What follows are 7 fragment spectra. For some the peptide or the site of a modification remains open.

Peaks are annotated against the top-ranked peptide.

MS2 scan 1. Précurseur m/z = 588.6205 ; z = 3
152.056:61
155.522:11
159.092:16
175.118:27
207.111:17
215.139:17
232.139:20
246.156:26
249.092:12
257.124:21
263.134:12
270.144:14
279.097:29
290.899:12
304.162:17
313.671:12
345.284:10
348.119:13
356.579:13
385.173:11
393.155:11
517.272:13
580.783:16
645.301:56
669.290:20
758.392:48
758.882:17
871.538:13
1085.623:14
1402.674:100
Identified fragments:
y1: 175.12
y2: 304.16
y9++: 580.78
y10++: 645.30
y11: 1402.67
y12++: 758.39
b2: 249.09
int. TL: 215.14
Peptide: M[+15.9949]TLLEEELERAEER
Confidence: 90%
Bond coverage: 6 of 13 | Species: Caenorhabditis elegans

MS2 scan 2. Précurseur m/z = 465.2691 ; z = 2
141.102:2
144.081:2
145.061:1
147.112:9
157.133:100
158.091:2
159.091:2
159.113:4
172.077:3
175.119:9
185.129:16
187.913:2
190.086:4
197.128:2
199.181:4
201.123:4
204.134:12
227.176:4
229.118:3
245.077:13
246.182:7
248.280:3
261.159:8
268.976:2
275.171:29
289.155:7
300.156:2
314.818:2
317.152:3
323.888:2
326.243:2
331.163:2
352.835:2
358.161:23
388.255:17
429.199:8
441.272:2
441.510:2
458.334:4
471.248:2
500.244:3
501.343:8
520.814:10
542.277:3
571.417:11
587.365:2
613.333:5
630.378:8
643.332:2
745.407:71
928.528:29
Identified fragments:
y1: 147.11
y2: 204.13
y3: 275.17
y4: 388.26
y5: 501.34
y6: 630.38
y7: 745.41
b2: 185.13
b3: 300.16
b4: 429.20
b5: 542.28
a2: 157.13
int. IL-CO: 199.18
int. ID-CO: 201.12
int. IL: 227.18
int. ID: 229.12
int. DE: 245.08
int. IDE: 358.16
int. IDEI: 471.25
Peptide: AIDEILAGK
Confidence: 99%
Bond coverage: 7 of 8 | Species: Caenorhabditis elegans

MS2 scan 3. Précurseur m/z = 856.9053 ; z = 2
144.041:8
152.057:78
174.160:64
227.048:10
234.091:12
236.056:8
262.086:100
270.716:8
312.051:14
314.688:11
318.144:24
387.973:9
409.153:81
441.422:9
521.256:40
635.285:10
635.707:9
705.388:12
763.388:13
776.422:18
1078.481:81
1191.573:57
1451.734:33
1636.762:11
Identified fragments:
y5: 521.26
y7: 763.39
y10: 1078.48
y11: 1191.57
y13: 1451.73
b2: 262.09
b3: 409.15
a2: 234.09
Peptide: TC[+57.0215]FLLDEAELGTTDK
Confidence: 90%
Bond coverage: 6 of 14 | Species: Caenorhabditis elegans

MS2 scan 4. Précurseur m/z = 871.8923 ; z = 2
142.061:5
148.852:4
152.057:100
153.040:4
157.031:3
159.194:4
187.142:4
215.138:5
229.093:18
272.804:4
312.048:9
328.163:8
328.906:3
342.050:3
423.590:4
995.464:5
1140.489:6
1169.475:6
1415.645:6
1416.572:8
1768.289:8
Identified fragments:
y9: 1140.49
y11: 1415.65
b2: 229.09
b3: 328.16
Peptide: NNVFQYNEVDC[+57.0215]NVK
Confidence: 60%

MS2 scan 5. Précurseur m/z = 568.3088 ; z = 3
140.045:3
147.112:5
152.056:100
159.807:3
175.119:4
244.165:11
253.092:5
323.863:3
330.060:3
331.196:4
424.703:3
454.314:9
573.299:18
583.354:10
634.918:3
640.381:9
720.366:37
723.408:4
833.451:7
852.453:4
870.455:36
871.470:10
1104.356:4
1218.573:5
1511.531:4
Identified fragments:
y1: 147.11
y2: 244.17
y3: 331.20
y5: 573.30
y6: 720.37
y7: 833.45
b4: 454.31
b5: 583.35
b6: 640.38
b7-H2O: 723.41
b8-H2O: 852.45
Peptide: RLIAEGTELFNQSPK
Confidence: 99%
Bond coverage: 9 of 14 | Species: Caenorhabditis elegans

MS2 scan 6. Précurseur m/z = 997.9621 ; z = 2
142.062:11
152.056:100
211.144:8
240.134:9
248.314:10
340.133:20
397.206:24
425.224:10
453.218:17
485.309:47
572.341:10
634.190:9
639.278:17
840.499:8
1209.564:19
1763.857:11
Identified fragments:
y4: 485.31
y5: 572.34
b3: 340.13
b4: 453.22
b6: 639.28
a4: 425.22
int. PLAD: 397.21
Peptide: [-17.0265]-QMPLADFTDGSNYSPIQK
Confidence: 90%
Bond coverage: 5 of 17

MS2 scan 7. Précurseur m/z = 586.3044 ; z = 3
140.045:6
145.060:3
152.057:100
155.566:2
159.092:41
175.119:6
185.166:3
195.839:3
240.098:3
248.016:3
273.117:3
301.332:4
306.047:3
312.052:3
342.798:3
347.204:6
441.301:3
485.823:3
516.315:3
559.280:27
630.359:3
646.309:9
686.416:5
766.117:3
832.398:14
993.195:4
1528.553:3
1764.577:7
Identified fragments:
y1: 175.12
y3: 347.20
y5: 559.28
y6: 646.31
y7: 832.40
imm(W): 159.09
Peptide: SNKPIGSLQWSPDATR
Confidence: 90%
Bond coverage: 5 of 15 | Species: Caenorhabditis elegans

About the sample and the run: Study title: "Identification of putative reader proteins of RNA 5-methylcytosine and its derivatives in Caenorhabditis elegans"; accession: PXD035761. The biological source of the sample is Caenorhabditis elegans. The digestion used trypsin. MS/MS acquired on Q Exactive. Where isotope peaks gave a fragment's charge, it was converted to its singly charged m/z.